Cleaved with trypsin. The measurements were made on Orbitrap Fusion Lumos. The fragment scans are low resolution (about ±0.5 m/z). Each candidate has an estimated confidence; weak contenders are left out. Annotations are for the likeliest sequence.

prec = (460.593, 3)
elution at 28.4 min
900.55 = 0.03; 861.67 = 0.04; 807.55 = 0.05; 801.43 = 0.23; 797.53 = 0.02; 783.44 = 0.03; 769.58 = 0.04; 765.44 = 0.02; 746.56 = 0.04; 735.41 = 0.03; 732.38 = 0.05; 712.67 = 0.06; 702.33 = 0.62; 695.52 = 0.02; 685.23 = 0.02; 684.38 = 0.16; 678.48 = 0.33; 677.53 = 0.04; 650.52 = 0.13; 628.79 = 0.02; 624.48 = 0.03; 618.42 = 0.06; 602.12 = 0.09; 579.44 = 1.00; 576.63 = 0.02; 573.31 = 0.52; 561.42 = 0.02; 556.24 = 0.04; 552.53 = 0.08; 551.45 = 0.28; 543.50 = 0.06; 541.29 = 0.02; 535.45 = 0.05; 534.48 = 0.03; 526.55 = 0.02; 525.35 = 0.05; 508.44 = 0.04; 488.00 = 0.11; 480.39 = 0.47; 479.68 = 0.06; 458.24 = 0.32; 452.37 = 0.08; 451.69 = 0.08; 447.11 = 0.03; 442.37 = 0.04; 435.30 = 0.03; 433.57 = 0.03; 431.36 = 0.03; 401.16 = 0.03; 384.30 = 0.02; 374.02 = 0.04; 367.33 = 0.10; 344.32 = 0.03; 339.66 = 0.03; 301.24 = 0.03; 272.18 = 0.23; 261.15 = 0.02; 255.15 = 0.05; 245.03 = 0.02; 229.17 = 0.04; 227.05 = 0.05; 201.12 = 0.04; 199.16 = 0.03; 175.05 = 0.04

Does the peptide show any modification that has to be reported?
None to report.

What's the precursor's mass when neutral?
1378.757 Da = 3 × (m/z − 1.00728).

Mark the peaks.
255.15 y2-NH3, 272.18 y2, 367.33 b3, 452.37 a4, 458.24 y4, 480.39 b4, 551.45 a5, 556.24 y5-NH3, 561.42 b5-H2O, 573.31 y5, 579.44 b5, 650.52 a6, 678.48 b6, 684.38 y6-H2O, 685.23 y6-H2O M+1, 702.33 y6, 801.43 y7, 807.55 b7, 900.55 y8

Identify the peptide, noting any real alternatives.
RPLLVVEDGEPR [confident]

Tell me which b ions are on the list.
b3, b4, b5, b6 and b7.